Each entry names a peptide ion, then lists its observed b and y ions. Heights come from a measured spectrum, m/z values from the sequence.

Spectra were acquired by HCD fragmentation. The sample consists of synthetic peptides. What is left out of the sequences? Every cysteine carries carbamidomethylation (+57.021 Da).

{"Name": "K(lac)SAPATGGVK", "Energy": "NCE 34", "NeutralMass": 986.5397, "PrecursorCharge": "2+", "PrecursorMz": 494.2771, "productMz": [629.36,700.40,787.43,359.19,288.16,461.27,360.22,532.31,315.18,147.11,303.20,246.18,742.37,350.70], "rel": [1.000,0.638,0.618,0.310,0.196,0.183,0.122,0.096,0.086,0.075,0.052,0.013,0.012,0.008], "ann": ["y7","y8","y9","b3","b2","y5","y4","y6","y7²⁺","y1","y3","y2","b8","y8²⁺"]}

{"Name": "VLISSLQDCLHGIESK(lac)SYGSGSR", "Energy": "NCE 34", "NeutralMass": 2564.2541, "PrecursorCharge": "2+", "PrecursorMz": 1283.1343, "productMz": [1299.62,1436.68,1129.51,213.16,1000.47,713.32,463.23,1323.67,1242.60,913.44,1549.76,175.12,326.24,500.31,626.29,406.20,319.17,718.84,413.28,613.39,262.15], "rel": [1.000,0.593,0.462,0.437,0.420,0.289,0.288,0.205,0.163,0.159,0.152,0.146,0.119,0.102,0.102,0.095,0.086,0.077,0.065,0.038,0.036], "ann": ["y12","y13","y10","b2","y9","y7","y5","b12","y11","y8","y14","y1","b3","b5","y6","y4","y3","y13²⁺","b4","b6","y2"]}

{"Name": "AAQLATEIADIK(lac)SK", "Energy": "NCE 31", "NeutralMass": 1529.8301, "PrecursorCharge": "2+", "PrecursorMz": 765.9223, "productMz": [271.14,384.22,1076.58,147.11,434.26,1147.62,733.41,143.08,846.49,662.37,547.34,1260.70,455.26,234.14,730.40,649.35,556.31,869.47,685.35], "rel": [1.000,0.450,0.439,0.438,0.407,0.379,0.320,0.281,0.256,0.228,0.178,0.095,0.083,0.070,0.052,0.049,0.047,0.031,0.024], "ann": ["b3","b4","y9","y1","y3","y10","y6","b2","y7","y5","y4","y11","b5","y2","y13²⁺","b12²⁺","b6","b9","b7"]}

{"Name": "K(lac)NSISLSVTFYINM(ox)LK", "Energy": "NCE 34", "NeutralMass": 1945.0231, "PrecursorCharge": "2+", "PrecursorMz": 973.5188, "productMz": [402.20,901.50,515.28,1144.61,602.31,1631.87,260.20,147.11,715.40], "rel": [1.000,0.894,0.605,0.435,0.302,0.167,0.115,0.103,0.053], "ann": ["b3","b8","b4","y9","b5","y14","y2","y1","b6"]}

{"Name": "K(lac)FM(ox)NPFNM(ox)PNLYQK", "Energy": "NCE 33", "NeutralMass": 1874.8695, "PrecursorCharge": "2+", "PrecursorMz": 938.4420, "productMz": [348.19,147.11,495.23,275.17,762.41,438.23,551.32,1170.56,609.27], "rel": [1.000,0.450,0.419,0.302,0.297,0.284,0.231,0.137,0.123], "ann": ["b2","y1","b3","y2","y6","y3","y4","y9","b4"]}

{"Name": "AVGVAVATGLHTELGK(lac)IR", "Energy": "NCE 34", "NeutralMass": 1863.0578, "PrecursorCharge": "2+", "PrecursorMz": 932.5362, "productMz": [1367.76,1296.73,1025.57,1195.68,228.13,1537.87,398.24,888.51,1466.83,327.20,171.11,175.12,769.44,1138.66,733.92,684.39,787.47,658.42,545.34,497.31,648.87,847.48,288.20,976.56,598.34,568.35,669.39,1206.65,1693.96,1319.73,818.97,897.02,1077.61,488.32], "rel": [1.000,0.699,0.647,0.576,0.525,0.500,0.439,0.394,0.370,0.296,0.210,0.204,0.180,0.168,0.157,0.157,0.157,0.153,0.135,0.105,0.088,0.086,0.055,0.054,0.041,0.037,0.031,0.029,0.029,0.024,0.023,0.022,0.021,0.017], "ann": ["y12","y11","y8","y10","b3","y14","b5","y7","y13","b4","b2","y1","y14²⁺","y9","y13²⁺","y12²⁺","y6","y5","y4","b6","y11²⁺","y16²⁺","y2","b11","y10²⁺","b7","b8","b13","y16","b14","y15²⁺","y17²⁺","b12","y3"]}

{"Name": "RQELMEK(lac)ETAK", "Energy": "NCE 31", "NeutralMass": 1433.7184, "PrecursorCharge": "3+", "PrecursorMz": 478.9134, "productMz": [147.11,527.29,414.21,648.36,777.40,448.24,658.33,285.17,908.44,319.20,454.72,218.15,787.38,609.30,389.20,639.82,511.27,324.68,987.49,1021.52,1217.58,207.61], "rel": [1.000,0.807,0.754,0.410,0.367,0.291,0.263,0.233,0.146,0.133,0.075,0.071,0.066,0.027,0.025,0.020,0.015,0.015,0.013,0.011,0.008,0.003], "ann": ["y1","b4","b3","y5","y6","y4","b5","b2","y7","y3","y7²⁺","y2","b6","b9²⁺","y6²⁺","y10²⁺","y8²⁺","y5²⁺","b7","y8","b9","b3²⁺"]}

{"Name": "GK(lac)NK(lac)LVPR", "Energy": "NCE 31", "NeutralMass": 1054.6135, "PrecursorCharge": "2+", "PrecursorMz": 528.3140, "productMz": [272.17,798.48,371.24,258.14,484.32,684.44,175.12,572.30,372.19,399.75,343.20,784.46,342.72,499.80], "rel": [1.000,0.727,0.344,0.342,0.308,0.209,0.192,0.139,0.094,0.048,0.039,0.031,0.011,0.010], "ann": ["y2","y6","y3","b2","y4","y5","y1","b4","b3","y6²⁺","b5²⁺","b6","y5²⁺","y7²⁺"]}

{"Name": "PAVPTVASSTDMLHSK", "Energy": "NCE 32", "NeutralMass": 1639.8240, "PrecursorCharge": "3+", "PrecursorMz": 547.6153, "productMz": [169.10,147.11,268.17,565.33,466.27,1005.47,615.33,371.20,687.34,234.14,918.43,730.36,1076.50,831.40,484.29,636.37,588.29,736.87,459.72,365.68,704.35,723.40,365.22,747.87,1175.57], "rel": [1.000,0.629,0.459,0.378,0.365,0.347,0.266,0.261,0.192,0.182,0.171,0.162,0.147,0.137,0.100,0.081,0.072,0.062,0.024,0.023,0.022,0.019,0.014,0.014,0.008], "ann": ["b2","y1","b3","b6","b5","y9","y5","y3","y13²⁺","y2","y8","y6","y10","y7","y4","b7","y11²⁺","y14²⁺","y8²⁺","y6²⁺","b14²⁺","b8","b4","b15²⁺","y11"]}

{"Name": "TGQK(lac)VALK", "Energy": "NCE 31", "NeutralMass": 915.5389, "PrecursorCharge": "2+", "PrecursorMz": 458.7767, "productMz": [147.11,159.08,630.42,430.30,329.18,815.50,487.25,758.48,379.74,331.23,287.14,260.20,408.25,315.71], "rel": [1.000,0.523,0.455,0.442,0.356,0.341,0.288,0.288,0.229,0.194,0.182,0.154,0.139,0.022], "ann": ["y1","b2","y5","y4","b6²⁺","y7","b4","y6","y6²⁺","y3","b3","y2","y7²⁺","y5²⁺"]}

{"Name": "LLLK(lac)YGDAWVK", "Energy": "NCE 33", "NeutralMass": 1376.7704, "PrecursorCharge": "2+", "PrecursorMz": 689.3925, "productMz": [838.41,227.18,1038.53,1151.61,675.35,503.30,147.11,432.26,246.18,519.77,340.26,576.31,540.38,1264.69,618.32,632.85], "rel": [1.000,0.714,0.568,0.486,0.426,0.215,0.204,0.152,0.141,0.101,0.076,0.066,0.062,0.051,0.043,0.012], "ann": ["y7","b2","y8","y9","y6","y4","y1","y3","y2","y8²⁺","b3","y9²⁺","b4","y10","y5","y10²⁺"]}